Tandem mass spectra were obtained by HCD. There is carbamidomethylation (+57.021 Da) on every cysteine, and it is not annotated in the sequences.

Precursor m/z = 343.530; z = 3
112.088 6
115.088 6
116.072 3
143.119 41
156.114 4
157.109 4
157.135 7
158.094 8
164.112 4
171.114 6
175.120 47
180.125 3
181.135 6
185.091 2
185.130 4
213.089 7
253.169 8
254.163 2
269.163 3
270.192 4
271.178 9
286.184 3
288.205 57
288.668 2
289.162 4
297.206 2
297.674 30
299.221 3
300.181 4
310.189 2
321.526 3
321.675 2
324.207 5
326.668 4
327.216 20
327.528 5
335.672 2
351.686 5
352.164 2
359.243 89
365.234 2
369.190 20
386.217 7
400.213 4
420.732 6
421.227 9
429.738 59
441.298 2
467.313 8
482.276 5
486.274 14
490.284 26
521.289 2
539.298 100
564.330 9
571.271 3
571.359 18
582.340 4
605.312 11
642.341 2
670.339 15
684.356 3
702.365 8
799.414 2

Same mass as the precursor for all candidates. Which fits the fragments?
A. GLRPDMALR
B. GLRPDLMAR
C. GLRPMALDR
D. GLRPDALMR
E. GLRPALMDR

A. Ion types: b and y; matched: 15 for A, 11 for B, 9 for C, 11 for D and 9 for E.

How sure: 0.99
Labelled peaks: {"immonium R-NH3": 112.088, "a2": 143.119, "y1-H2O": 157.109, "int. AL-CO": 157.135, "y1-NH3": 158.094, "b3++": 164.112, "b2": 171.114, "y1": 175.120, "y3++": 180.125, "int. AL": 185.130, "int. PD": 213.089, "int. RP": 254.163, "y2-H2O": 270.192, "y2-NH3": 271.178, "y2": 288.205, "a3": 299.221, "b3-NH3": 310.189, "b6-H2O++": 326.668, "b3": 327.216, "b6++": 335.672, "y6++": 351.686, "y3": 359.243, "int. RPD": 369.190, "y7-H2O++": 420.732, "y7-NH3++": 421.227, "y7++": 429.738, "int. LRPD": 482.276, "y4": 490.284, "b5-H2O": 521.289, "b5": 539.298, "y5": 605.312, "a6": 642.341, "b6": 670.339, "y6-H2O": 684.356, "y6": 702.365}